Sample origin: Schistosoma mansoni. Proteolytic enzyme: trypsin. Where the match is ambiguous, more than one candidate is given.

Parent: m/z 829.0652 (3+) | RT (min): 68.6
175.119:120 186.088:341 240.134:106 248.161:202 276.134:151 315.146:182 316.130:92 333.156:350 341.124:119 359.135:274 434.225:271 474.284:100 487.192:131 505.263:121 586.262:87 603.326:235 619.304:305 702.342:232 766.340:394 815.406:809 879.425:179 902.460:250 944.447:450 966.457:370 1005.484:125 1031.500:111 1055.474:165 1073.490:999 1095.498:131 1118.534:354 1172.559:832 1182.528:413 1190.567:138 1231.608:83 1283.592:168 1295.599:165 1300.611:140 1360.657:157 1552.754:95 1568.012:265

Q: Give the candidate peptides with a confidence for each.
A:
  NAFQETLEKELSESLM[+15.9949]NAGETK, confident

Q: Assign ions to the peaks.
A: 186.088 b2, 248.161 y2, 276.134 internal FQ, 315.146 b3-H2O, 316.130 b3-NH3, 333.156 b3, 434.225 y4, 505.263 y5, 619.304 y6, 702.342 y7-CH4SO, 766.340 y7, 879.425 y8, 902.460 y9-CH4SO, 966.457 y9, 1031.500 y10-CH4SO, 1095.498 y10, 1118.534 y11-CH4SO, 1172.559 b10-H2O, 1182.528 y11, 1190.567 b10, 1360.657 y13-CH4SO, 1552.754 y14
Likely interfering peptide: DGWQVEEPDEWLR (2+), giving 175.119 y1, 359.135 b3, 474.284 y3, 487.192 b4, 586.262 b5, 603.326 y4, 815.406 y6, 944.447 y7, 1073.490 y8, 1300.611 y10